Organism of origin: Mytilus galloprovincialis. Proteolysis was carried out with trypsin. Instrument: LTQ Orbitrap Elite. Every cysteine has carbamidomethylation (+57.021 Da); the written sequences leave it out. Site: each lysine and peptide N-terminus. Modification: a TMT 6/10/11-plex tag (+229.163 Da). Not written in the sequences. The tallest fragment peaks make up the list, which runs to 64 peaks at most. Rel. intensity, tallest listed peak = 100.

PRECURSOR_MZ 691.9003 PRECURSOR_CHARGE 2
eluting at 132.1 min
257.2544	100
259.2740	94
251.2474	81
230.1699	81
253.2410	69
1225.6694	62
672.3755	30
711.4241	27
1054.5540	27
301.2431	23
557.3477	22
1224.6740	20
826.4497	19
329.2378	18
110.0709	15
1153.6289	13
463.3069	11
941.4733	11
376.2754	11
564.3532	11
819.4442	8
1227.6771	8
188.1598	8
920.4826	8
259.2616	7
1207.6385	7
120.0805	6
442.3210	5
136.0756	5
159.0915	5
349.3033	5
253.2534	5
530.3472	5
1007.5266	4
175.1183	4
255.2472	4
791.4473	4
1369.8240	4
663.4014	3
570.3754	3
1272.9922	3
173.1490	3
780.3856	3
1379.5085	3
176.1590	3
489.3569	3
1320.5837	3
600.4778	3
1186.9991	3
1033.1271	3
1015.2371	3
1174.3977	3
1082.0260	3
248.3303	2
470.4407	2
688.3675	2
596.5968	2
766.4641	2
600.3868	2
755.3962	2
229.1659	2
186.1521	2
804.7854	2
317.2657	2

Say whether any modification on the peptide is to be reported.
Nope.

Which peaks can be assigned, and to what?
  376.2754 y1
  463.3069 y2
  564.3532 y3
  711.4241 y4
  826.4497 y5
  941.4733 y6
  1054.5540 y7
  329.2378 b1
  442.3210 b2
  557.3477 b3
  672.3755 b4
  819.4442 b5
  920.4826 b6
  1007.5266 b7
  301.2431 a1
  791.4473 a5
  120.0805 imm F
  230.1699 cleaved tag

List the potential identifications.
{"VLDDFTSK": "99%"}

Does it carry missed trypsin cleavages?
There are none.

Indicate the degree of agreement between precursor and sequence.
The deviation from the calculated m/z of 691.9002 is +0.1 ppm.

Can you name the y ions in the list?
y1, y2, y3, y4, y5, y6 and y7.